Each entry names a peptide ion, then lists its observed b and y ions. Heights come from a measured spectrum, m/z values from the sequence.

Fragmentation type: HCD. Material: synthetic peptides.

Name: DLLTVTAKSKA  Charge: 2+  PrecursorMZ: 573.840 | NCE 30
<peaks>
218.150/5% y(2)
229.118/100% b(2)
305.182/9% y(3)
342.202/35% b(3)
352.719/5% y(7)++
403.243/14% y(8)++
433.277/11% y(4)
443.250/21% b(4)
459.785/47% y(9)++
504.314/16% y(5)
516.327/14% y(10)++
529.316/2% b(10)++
542.318/3% b(5)
605.362/56% y(6)
643.366/2% b(6)
704.430/43% y(7)
805.478/82% y(8)
918.562/28% y(9)
929.530/3% b(9)
</peaks>

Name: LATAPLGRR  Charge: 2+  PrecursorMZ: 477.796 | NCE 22
<peaks>
175.119/51% y(1)
185.128/25% b(2)
286.176/24% b(3)
299.693/53% y(5)++
335.211/27% y(6)++
357.213/20% b(4)
385.735/67% y(7)++
421.254/27% y(8)++
598.378/100% y(5)
669.415/9% y(6)
770.463/14% y(7)
780.473/28% b(8)
</peaks>

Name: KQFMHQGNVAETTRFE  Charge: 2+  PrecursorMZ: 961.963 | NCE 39
<peaks>
148.060/14% y(1)
257.161/27% b(2)
295.129/20% y(2)
404.229/23% b(3)
451.230/18% y(3)
535.270/15% b(4)
552.278/30% y(4)
653.325/55% y(5)
672.329/28% b(5)
694.831/8% y(12)++
782.368/21% y(6)
853.405/37% y(7)
952.473/20% y(8)
1066.516/15% y(9)
1123.538/100% y(10)
1251.596/51% y(11)
1388.655/31% y(12)
</peaks>

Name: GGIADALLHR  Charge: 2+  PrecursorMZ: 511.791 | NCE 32
<peaks>
115.050/1% b(2)
175.119/21% y(1)
228.134/41% b(3)
299.171/9% b(4)
305.195/7% y(5)++
312.178/22% y(2)
362.709/7% y(6)++
398.227/28% y(7)++
414.198/5% b(5)
425.262/33% y(3)
454.769/7% y(8)++
483.280/4% y(9)++
485.235/5% b(6)
538.346/30% y(4)
598.320/3% b(7)
609.383/56% y(5)
724.410/86% y(6)
795.447/100% y(7)
848.462/2% b(9)
908.531/2% y(8)
</peaks>

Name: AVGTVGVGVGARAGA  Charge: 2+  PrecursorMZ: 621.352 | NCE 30
<peaks>
171.113/16% b(2)
228.134/7% b(3)
329.182/21% b(4)
374.215/4% y(4)
428.250/6% b(5)
445.252/5% y(5)
457.264/4% y(11)++
485.272/6% b(6)
502.273/33% y(6)
536.299/2% y(13)++
548.317/1% b(13)++
576.828/3% b(14)++
584.340/3% b(7)
601.342/12% y(7)
641.362/3% b(8)
658.363/84% y(8)
740.430/1% b(9)
757.432/18% y(9)
797.452/1% b(10)
814.453/100% y(10)
913.521/29% y(11)
1014.569/4% y(12)
1071.591/23% y(13)
</peaks>

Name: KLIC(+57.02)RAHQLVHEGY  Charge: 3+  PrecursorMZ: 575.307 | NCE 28
<peaks>
182.081/100% y(1)
239.103/36% y(2)
440.253/9% b(7)++
505.204/18% y(4)
610.358/27% b(10)++
678.888/55% b(11)++
685.325/18% y(11)++
717.357/9% y(6)
741.867/82% y(12)++
743.409/9% b(12)++
771.920/18% b(13)++
798.409/64% y(13)++
</peaks>

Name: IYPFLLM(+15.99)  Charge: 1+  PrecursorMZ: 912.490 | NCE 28
<peaks>
166.053/10% y(1)
277.155/5% b(2)
279.137/14% y(2)
374.207/6% b(3)
392.221/13% y(3)
521.276/10% b(4)
539.290/4% y(4)
634.360/18% b(5)
636.343/100% y(5)
747.444/10% b(6)
799.406/9% y(6)
</peaks>

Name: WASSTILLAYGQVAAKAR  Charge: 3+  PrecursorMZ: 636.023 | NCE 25
<peaks>
175.119/2% y(1)
258.124/16% b(2)
345.156/1% b(3)
400.741/2% y(8)++
445.288/2% y(4)
482.272/5% y(9)++
516.325/2% y(5)
517.791/6% y(10)++
574.333/11% y(11)++
615.394/2% y(6)
630.875/17% y(12)++
687.417/11% y(13)++
737.941/10% y(14)++
781.457/17% y(15)++
800.474/8% y(8)
824.973/100% y(16)++
860.491/37% y(17)++
963.537/7% y(9)
1034.574/5% y(10)
1147.658/1% y(11)
</peaks>

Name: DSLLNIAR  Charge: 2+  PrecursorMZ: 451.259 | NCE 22
<peaks>
175.119/5% y(1)
203.066/19% b(2)
246.156/15% y(2)
293.687/3% y(5)++
316.150/31% b(3)
350.229/22% y(6)++
359.240/13% y(3)
393.745/3% y(7)++
429.234/9% b(4)
473.283/87% y(4)
543.277/3% b(5)
586.367/100% y(5)
656.361/2% b(6)
699.451/30% y(6)
</peaks>

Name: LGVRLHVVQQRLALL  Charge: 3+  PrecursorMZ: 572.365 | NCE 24
<peaks>
132.102/38% y(1)
171.113/3% b(2)
245.186/26% y(2)
316.223/3% y(3)
338.716/51% b(6)++
388.250/100% b(7)++
421.266/5% y(7)++
437.785/73% b(8)++
470.801/9% y(8)++
501.814/27% b(9)++
520.335/5% y(9)++
565.843/8% b(10)++
585.408/8% y(5)
588.864/4% y(10)++
643.894/6% b(11)++
676.425/36% b(6)
700.436/6% b(12)++
713.467/17% y(6)
735.954/55% b(13)++
772.991/4% y(13)++
775.494/12% b(7)
792.496/69% b(14)++
801.502/14% y(14)++
841.525/49% y(7)
874.562/4% b(8)
940.594/32% y(8)
1039.662/4% y(9)
</peaks>

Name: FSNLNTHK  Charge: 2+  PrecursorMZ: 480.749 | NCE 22
<peaks>
147.113/32% y(1)
235.108/53% b(2)
349.151/16% b(3)
363.698/53% y(6)++
385.219/11% y(3)
407.214/79% y(7)++
462.235/21% b(4)
499.262/47% y(4)
612.346/32% y(5)
726.389/100% y(6)
813.421/74% y(7)
814.384/26% b(7)
</peaks>

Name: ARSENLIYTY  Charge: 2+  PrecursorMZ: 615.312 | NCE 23
<peaks>
182.081/21% y(1)
283.129/63% y(2)
336.177/3% b(6)++
392.719/11% b(7)++
444.220/1% b(4)
446.192/26% y(3)
474.251/15% b(8)++
524.775/24% b(9)++
558.263/2% b(5)
559.276/2% y(4)
671.347/20% b(6)
672.360/5% y(5)
784.431/100% b(7)
947.495/84% b(8)
1048.542/25% b(9)
</peaks>